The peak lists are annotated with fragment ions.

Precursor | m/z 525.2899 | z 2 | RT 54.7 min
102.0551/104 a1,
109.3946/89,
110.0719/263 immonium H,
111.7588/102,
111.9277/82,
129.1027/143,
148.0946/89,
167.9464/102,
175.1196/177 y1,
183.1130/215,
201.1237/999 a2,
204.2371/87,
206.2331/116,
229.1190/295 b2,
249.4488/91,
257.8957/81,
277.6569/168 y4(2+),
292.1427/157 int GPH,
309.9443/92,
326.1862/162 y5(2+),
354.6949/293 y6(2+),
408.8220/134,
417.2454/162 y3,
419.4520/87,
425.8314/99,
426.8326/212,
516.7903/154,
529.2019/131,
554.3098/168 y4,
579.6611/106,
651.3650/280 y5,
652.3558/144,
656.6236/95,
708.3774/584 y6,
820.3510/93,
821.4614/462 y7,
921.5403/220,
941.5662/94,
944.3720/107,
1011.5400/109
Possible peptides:
1) EVLGPHLER (0.99)
Formula: C46H76N14O14 | Error: -1.2 ppm | Bonds covered: 6 of 8 | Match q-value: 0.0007 | From protein: Torsin-3A (TOR3A, Q9H497) | Protein positions: 246-254 | Taxon: Homo sapiens

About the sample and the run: The biological source of the sample is Homo sapiens. These peptides were analyzed without prior protease digestion. The fragments were produced by HCD.